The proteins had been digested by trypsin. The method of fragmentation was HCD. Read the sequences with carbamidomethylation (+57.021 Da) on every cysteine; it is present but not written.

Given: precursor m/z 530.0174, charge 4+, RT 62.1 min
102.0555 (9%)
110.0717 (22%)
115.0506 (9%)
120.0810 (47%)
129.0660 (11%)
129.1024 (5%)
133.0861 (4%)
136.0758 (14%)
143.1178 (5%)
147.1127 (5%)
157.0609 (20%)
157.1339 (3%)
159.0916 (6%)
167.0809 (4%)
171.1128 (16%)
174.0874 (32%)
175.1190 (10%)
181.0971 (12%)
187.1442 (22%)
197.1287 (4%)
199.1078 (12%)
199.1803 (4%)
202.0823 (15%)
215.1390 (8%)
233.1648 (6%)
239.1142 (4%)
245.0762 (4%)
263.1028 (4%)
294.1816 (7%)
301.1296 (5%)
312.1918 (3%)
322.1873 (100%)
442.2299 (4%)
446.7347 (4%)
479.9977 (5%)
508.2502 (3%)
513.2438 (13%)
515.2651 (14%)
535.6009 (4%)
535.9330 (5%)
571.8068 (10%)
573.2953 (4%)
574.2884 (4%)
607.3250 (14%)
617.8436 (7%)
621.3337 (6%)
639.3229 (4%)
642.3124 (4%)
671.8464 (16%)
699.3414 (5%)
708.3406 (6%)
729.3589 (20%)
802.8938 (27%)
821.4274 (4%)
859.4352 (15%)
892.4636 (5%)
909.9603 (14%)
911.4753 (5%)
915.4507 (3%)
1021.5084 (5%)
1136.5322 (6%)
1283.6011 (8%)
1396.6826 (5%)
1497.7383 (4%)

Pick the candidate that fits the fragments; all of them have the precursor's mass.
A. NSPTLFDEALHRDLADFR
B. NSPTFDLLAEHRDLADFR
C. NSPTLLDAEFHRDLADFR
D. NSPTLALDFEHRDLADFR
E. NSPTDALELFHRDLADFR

Answer: A

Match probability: 0.99
Matched peaks: 102.0555 E immonium | 110.0717 H immonium | 120.0810 F immonium | 171.1128 int. PT-CO | 174.0874 a2 | 175.1190 y1 | 181.0971 int. PT-H2O | 187.1442 int. TL-CO | 197.1287 int. TL-H2O | 199.1078 int. PT | 202.0823 b2 | 215.1390 int. TL | 245.0762 int. DE | 263.1028 int. FD | 294.1816 int. PTL-H2O | 312.1918 int. PTL | 322.1873 y2 | 446.7347 y7²⁺ | 508.2502 y4 | 515.2651 y8²⁺ | 535.6009 y13³⁺ | 535.9330 y13³⁺+i | 571.8068 y9²⁺ | 573.2953 y14³⁺ | 574.2884 int. PTLFD | 607.3250 y10²⁺ | 621.3337 y5 | 639.3229 y16³⁺ | 671.8464 y11²⁺ | 729.3589 y12²⁺ | 802.8938 y13²⁺ | 859.4352 y14²⁺ | 892.4636 y7 | 909.9603 y15²⁺